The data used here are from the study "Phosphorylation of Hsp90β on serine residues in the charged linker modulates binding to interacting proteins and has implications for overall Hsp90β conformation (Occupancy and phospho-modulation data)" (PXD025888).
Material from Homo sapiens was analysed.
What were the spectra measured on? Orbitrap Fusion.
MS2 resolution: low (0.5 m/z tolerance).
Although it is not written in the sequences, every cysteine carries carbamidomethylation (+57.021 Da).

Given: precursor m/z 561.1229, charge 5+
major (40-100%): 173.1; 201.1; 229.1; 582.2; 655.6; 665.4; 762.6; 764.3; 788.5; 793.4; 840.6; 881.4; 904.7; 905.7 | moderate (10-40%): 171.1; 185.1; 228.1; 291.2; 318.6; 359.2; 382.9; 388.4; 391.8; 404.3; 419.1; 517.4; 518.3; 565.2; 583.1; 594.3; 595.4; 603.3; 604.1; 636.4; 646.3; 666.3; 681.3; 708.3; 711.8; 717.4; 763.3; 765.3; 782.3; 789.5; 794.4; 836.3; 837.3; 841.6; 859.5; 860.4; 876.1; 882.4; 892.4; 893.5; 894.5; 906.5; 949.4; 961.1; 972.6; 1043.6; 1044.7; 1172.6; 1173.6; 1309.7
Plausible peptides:
1) SK[Label:13C(6)15N(2)]DDQVTVIGAGVTLHEALAAAELLK[Label:13C(6)15N(2)]K[Label:13C(6)15N(2)]	0.99
Chemical formula: C104[13C]18H209N27[15N]6O40; Precursor error: +0.7 ppm; Cleavages seen: 20 of 26; From protein: Transketolase (TKT, P29401); Residues: 498-524; Taxon: Homo sapiens; Stretches of unproven order: S1-Q5, G12-V13
Annotation:
| m/z | ion |
|---|---|
| 291.2 | y2 |
| 404.3 | y3 |
| 517.4 | y4 |
| 646.3 | y5 |
| 717.4 | y6 |
| 359.2 | y6^2 |
| 788.5 | y7 |
| 859.5 | y8 |
| 972.6 | y9 |
| 1043.6 | y10 |
| 1172.6 | y11 |
| 1309.7 | y12 |
| 655.6 | y12^2 |
| 711.8 | y13^2 |
| 762.6 | y14^2 |
| 840.6 | y16^2 |
| 876.1 | y17^2 |
| 904.7 | y18^2 |
| 603.3 | y18^3 |
| 961.1 | y19^2 |
| 582.2 | b5 |
| 681.3 | b6 |
| 782.3 | b7 |
| 391.8 | b7^2 |
| 881.4 | b8 |
| 565.2 | b5-NH3 |
| 764.3 | b7-H2O |
| 583.1 | b5 13C |
| 765.3 | b7-H2O 13C |
| 789.5 | y7 13C |
| 860.4 | y8 13C |
| 882.4 | b8 13C |
| 1044.7 | y10 13C |
| 1173.6 | y11 13C |